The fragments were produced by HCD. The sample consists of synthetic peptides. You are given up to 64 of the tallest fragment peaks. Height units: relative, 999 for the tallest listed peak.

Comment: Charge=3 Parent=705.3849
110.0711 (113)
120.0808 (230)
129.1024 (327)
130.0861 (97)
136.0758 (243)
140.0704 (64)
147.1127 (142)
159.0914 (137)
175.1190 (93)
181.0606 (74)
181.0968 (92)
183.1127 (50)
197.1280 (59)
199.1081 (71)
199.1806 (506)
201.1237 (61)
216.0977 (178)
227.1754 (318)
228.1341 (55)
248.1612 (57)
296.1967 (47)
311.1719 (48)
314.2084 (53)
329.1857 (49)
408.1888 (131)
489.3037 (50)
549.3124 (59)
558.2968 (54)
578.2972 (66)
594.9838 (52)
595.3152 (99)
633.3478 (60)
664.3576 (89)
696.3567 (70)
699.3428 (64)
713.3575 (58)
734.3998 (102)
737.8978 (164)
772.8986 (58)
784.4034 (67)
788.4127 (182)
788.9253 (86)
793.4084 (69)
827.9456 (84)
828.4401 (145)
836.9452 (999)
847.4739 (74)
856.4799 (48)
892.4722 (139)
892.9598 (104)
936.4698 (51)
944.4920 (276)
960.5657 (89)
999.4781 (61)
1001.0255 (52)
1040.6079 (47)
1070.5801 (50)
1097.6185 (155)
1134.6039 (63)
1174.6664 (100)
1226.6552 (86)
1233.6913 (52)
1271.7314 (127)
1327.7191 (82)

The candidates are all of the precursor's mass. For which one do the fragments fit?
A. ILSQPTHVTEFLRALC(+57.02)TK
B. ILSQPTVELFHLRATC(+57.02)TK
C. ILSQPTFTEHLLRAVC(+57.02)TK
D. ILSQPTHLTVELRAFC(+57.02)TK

Chosen: C (ILSQPTFTEHLLRAVC(+57.02)TK). Tally of matched b and y ions: 10 for A, 11 for B, 19 for C and 10 for D.

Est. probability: 0.99
Ions assigned: Imm-H = 110.07 | Imm-F = 120.08 | y1-18 = 129.10 | y1-17 = 130.09 | y1 = 147.11 | int(PT-18) = 181.10 | int(LS-18) = 183.11 | int(PT) = 199.11 | a2 = 199.18 | int(LS) = 201.12 | int(SQ) = 216.10 | b2 = 227.18 | y2 = 248.16 | b3-18 = 296.20 | b3 = 314.21 | y3 = 408.19 | y9^2 = 549.31 | y5 = 578.30 | y11^2 = 664.36 | y6 = 734.40 | y12^2 = 737.90 | y13^2 = 788.41 | y14-18^2 = 827.95 | y14-17^2 = 828.44 | y14^2 = 836.95 | y7 = 847.47 | y15-17^2 = 892.47 | y16^2 = 944.49 | y8 = 960.57 | y17^2 = 1001.03 | y9 = 1097.62 | y10 = 1226.66 | y11 = 1327.72